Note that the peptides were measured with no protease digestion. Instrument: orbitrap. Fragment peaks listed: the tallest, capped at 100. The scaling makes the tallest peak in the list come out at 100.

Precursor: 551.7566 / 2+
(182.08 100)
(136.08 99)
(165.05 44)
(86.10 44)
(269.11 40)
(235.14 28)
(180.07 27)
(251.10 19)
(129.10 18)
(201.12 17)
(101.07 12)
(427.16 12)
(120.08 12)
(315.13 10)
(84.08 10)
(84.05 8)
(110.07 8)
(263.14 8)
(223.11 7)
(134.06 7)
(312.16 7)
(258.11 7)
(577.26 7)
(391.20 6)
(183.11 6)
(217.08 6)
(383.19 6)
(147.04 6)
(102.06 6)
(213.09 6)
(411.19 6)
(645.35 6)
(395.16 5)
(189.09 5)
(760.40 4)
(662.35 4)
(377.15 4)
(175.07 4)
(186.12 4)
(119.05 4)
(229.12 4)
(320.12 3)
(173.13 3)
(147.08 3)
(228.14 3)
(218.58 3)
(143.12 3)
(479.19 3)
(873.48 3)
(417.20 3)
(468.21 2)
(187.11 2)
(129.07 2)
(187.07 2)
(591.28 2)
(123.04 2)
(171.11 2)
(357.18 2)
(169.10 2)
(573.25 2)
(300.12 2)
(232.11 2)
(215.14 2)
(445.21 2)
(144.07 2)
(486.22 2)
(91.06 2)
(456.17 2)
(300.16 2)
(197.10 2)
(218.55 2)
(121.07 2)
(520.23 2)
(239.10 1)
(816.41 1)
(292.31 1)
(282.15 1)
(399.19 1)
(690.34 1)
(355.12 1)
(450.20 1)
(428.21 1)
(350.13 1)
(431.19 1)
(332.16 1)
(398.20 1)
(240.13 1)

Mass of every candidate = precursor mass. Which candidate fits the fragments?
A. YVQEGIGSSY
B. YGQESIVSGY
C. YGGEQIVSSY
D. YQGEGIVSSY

A, which is YVQEGIGSSY. Matched fragment ions of the b and y series: 7 for A, 2 for B, 2 for C and 2 for D.

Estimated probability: 99%
Matched peaks: 84.05 = E-H2O immonium, 86.10 = L/I immonium, 101.07 = Q immonium, 102.06 = E immonium, 136.08 = Y immonium, 143.12 = internal GI-CO, 147.08 = internal SS-CO, 171.11 = internal GI, 175.07 = internal SS, 182.08 = y1, 187.07 = internal EG, 228.14 = internal VQ, 235.14 = a2, 251.10 = y2-H2O, 258.11 = internal QE, 263.14 = b2, 269.11 = y2, 300.16 = internal EGI, 315.13 = internal QEG, 357.18 = internal VQE, 391.20 = b3, 395.16 = y4-H2O, 428.21 = internal QEGI, 520.23 = b4, 577.26 = b5, 662.35 = a6, 690.34 = b6